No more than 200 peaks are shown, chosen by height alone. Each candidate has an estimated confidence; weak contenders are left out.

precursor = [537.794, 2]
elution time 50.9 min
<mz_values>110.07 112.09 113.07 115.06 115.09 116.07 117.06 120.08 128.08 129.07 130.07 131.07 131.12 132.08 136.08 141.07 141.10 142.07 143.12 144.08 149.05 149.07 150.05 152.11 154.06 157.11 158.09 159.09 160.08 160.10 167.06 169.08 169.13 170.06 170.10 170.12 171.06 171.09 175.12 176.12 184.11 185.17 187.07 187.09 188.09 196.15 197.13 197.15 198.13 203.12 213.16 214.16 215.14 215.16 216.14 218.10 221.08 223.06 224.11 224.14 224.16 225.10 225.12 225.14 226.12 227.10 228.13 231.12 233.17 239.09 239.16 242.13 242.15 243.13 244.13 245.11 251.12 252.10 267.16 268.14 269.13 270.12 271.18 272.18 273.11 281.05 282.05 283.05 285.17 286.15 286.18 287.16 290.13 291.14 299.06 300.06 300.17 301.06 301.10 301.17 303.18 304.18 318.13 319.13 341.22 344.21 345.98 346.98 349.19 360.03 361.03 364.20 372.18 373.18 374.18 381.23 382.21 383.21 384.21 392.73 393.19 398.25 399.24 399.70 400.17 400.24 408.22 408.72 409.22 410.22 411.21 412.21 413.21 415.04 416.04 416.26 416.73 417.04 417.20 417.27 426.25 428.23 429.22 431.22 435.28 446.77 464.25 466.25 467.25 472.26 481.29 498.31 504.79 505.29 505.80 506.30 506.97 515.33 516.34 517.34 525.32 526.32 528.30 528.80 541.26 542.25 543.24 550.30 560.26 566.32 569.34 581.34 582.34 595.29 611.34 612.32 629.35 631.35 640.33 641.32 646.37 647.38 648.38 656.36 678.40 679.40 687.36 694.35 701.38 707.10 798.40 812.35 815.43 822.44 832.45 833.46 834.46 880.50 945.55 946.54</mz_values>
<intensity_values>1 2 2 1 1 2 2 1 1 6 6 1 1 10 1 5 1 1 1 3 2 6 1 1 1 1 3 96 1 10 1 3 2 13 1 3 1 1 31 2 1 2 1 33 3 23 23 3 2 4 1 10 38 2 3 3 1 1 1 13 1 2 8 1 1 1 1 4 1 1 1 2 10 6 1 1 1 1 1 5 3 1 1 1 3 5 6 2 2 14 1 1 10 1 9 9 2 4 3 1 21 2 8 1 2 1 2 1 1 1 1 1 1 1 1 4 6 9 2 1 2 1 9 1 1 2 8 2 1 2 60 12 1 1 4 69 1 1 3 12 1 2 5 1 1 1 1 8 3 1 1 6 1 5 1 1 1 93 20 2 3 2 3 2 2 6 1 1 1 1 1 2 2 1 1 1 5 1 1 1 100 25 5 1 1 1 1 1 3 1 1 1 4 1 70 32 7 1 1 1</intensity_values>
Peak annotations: 112.09 -> imm R-NH3; 157.11 -> y1-H2O; 158.09 -> y1-NH3; 159.09 -> imm W; 160.10 -> imm W isotope; 175.12 -> y1; 176.12 -> y1 isotope; 185.17 -> internal VL-CO; 203.12 -> internal MV-CO; 213.16 -> internal VL; 214.16 -> internal LQ-CO; 215.14 -> a2; 215.16 -> internal LQ-CO isotope; 216.14 -> a2 isotope; 225.12 -> b2-H2O; 231.12 -> internal MV; 242.15 -> internal LQ; 243.13 -> b2; 272.18 -> internal LW-CO; 285.17 -> y2-H2O; 286.15 -> y2-NH3; 287.16 -> y2-NH3 isotope; 290.13 -> internal WM-CO; 291.14 -> internal WM-CO isotope; 300.17 -> internal LW; 303.18 -> y2; 304.18 -> y2 isotope; 318.13 -> internal WM; 319.13 -> internal WM isotope; 341.22 -> internal VLQ; 398.25 -> y3-H2O; 399.24 -> y3-NH3; 400.24 -> y3-NH3 isotope; 408.22 -> y6-NH3++; 408.72 -> y6-NH3++ isotope; 411.21 -> b3-H2O; 412.21 -> b3-H2O isotope; 413.21 -> b3-H2O 2nd isotope; 416.26 -> y3; 416.73 -> y6++; 417.20 -> internal WMV; 429.22 -> b3; 431.22 -> internal LWM; 472.26 -> internal MVLQ; 498.31 -> y4-NH3; 515.33 -> y4; 516.34 -> y4 isotope; 517.34 -> y4 2nd isotope; 542.25 -> b4-H2O; 560.26 -> b4; 629.35 -> y5-NH3; 646.37 -> y5; 647.38 -> y5 isotope; 648.38 -> y5 2nd isotope; 815.43 -> y6-NH3; 832.45 -> y6; 833.46 -> y6 isotope; 834.46 -> y6 2nd isotope; 945.55 -> y7
Peptide call: Q[Deamidated]LWMVLQR (50%); or QLWMVLQR with an M+1 precursor (50%)
The extra dalton could be deamidation or an isotope peak.
Measured neutral mass: 1073.573 Da

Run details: The sample originates from Homo sapiens. The digestion used trypsin. Fragmentation mode: HCD.